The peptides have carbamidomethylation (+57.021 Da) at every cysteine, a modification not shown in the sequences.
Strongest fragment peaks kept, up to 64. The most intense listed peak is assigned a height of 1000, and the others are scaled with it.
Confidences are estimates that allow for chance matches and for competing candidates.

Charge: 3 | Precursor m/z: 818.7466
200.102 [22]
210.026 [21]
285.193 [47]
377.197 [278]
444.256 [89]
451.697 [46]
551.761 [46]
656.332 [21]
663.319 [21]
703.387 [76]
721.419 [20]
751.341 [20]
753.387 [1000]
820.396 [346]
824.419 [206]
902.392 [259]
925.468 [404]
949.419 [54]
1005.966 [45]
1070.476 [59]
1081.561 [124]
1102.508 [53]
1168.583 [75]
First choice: VDGKVECVSGALASGVTAPPDTAPR (good)
Modified residues: only the fixed ones
Chemical formula: C103H172N30O37S
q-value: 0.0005
Protein's organism: Pseudomonas putida
Observed mass: 2453.218 Da
Peaks accounted for:
444.256	y4
656.332	y6
753.387	y7
377.197	y7(2+)
824.419	y8
925.468	y9
1081.561	y11
1168.583	y12
1102.508	b11
551.761	b11(2+)

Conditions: The analysed material came from Pseudomonas putida KT2440. Enzyme: trypsin. MS instrument: LTQ Orbitrap XL.